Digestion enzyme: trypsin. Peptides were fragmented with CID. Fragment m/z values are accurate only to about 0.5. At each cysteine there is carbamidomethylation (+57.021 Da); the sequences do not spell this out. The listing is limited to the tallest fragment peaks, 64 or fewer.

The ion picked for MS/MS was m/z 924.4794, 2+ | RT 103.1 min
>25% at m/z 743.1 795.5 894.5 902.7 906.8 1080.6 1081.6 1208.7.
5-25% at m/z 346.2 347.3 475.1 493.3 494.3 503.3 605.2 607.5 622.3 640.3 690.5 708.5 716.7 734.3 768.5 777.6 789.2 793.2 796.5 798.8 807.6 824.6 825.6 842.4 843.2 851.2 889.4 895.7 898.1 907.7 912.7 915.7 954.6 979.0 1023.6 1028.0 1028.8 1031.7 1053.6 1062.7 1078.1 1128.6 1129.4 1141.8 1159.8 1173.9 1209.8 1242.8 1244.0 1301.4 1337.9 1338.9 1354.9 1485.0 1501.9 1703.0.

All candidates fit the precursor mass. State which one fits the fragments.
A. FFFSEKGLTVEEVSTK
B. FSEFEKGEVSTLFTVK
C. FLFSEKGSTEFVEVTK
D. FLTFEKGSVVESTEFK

Answer: B
Count of matched b and y ions: 5 for A, 22 for B, 3 for C and 2 for D.

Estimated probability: 99%
Marked peaks: 347.3 (y3) | 494.3 (y4) | 607.5 (y5) | 708.5 (y6) | 795.5 (y7) | 894.5 (y8) | 1023.6 (y9) | 1080.6 (y10) | 1208.7 (y11) | 605.2 (y11++) | 1337.9 (y12) | 1485.0 (y13) | 743.1 (y13++) | 807.6 (y14++) | 851.2 (y15++) | 640.3 (b5) | 768.5 (b6) | 954.6 (b8) | 1053.6 (b9) | 1501.9 (b13) | 690.5 (y6-H2O) | 777.6 (y7-H2O) | 503.3 (y9-H2O++) | 1062.7 (y10-H2O) | 346.2 (b3-H2O) | 493.3 (b4-H2O) | 622.3 (b5-H2O) | 915.7 (precursor-H2O++) | 796.5 (y7 isotope) | 895.7 (y8 isotope) | 1081.6 (y10 isotope) | 1209.8 (y11 isotope) | 1338.9 (y12 isotope)